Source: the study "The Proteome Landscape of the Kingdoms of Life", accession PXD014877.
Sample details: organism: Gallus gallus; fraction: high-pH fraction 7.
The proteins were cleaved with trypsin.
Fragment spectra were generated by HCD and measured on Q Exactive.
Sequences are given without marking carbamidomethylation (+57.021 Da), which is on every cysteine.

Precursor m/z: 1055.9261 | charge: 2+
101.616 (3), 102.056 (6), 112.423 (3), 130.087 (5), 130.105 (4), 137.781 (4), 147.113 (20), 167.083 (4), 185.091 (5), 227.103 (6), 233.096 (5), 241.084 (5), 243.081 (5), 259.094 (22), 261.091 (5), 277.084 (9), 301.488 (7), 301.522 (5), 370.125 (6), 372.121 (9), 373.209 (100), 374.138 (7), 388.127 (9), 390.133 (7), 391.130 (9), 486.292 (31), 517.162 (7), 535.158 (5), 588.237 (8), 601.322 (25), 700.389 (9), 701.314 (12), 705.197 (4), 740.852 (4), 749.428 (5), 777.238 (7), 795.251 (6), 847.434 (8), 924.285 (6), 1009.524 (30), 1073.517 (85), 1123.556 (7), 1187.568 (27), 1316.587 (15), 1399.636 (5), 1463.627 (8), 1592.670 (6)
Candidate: EMEEEM(+15.99)ENPEM(+15.99)VDLPEK
ID confidence: 99%
Modifications: oxidation on M6 and oxidation on M11; Molecular formula: C85H135N19O37S3; Order taken from the database: E1-M2, P9-E10, P15-E16
Interpreted peaks: 102.056 a1+; 130.087 y1-NH3+; 147.113 y1+; 227.103 internal-PE; 233.096 a2+; 241.084 internal-EE-H2O; 243.081 b2-H2O+; 259.094 internal-EE; 261.091 b2+; 277.084 internal-EM(+15.99); 372.121 b3-H2O+; 373.209 y3+; 374.138 internal-PEM(+15.99); 390.133 b3+; 391.130 internal-M(+15.99)EN; 486.292 y4+; 588.237 internal-PEM(+15.99)VD; 601.322 y5+; 700.389 y6+; 701.314 internal-PEM(+15.99)VDL; 777.238 b6-H2O+; 795.251 b6+; 847.434 y7+; 924.285 b7+; 1009.524 y9-CH4SO+; 1073.517 y9+; 1123.556 y10-CH4SO+; 1187.568 y10+; 1316.587 y11+; 1399.636 y12-CH4SO+; 1463.627 y12+; 1592.670 y13+